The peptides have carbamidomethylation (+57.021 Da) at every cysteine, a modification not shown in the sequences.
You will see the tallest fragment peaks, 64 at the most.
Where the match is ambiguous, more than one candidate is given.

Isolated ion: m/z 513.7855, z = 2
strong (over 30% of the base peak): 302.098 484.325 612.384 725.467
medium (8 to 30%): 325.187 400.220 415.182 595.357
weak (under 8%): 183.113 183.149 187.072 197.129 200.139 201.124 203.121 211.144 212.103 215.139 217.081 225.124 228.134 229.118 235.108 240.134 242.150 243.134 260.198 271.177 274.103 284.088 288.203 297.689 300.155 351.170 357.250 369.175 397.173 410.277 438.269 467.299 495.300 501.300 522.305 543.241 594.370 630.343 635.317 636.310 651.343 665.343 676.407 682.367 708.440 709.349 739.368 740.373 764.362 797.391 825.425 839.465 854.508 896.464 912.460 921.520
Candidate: DGQ[+0.9840]LQPVLR (near certain)
Mods: deamidation on Q3; Theoretical neutral mass: 1025.5506 Da; Backbone bonds with an ion: 5 of 8; Species: Homo sapiens; Observed mass: 1025.556 Da
Ions assigned:
m/z 187.072: int GQ[+0.9840]
m/z 197.129: int PV
m/z 215.139: int Q[+0.9840]L-28
m/z 242.150: int LQ
m/z 243.134: int Q[+0.9840]L
m/z 271.177: y2-17
m/z 274.103: a3
m/z 284.088: b3-18
m/z 288.203: y2
m/z 300.155: int GQ[+0.9840]L
m/z 302.098: b3
m/z 325.187: int QPV
m/z 397.173: b4-18
m/z 415.182: b4
m/z 438.269: int LQPV
m/z 467.299: y4-17
m/z 484.325: y4
m/z 543.241: b5
m/z 595.357: y5-17
m/z 612.384: y5
m/z 708.440: y6-17
m/z 725.467: y6
m/z 739.368: b7
m/z 854.508: y7

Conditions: The sample under study is from Homo sapiens. Digestion: trypsin. Acquired with HCD fragmentation.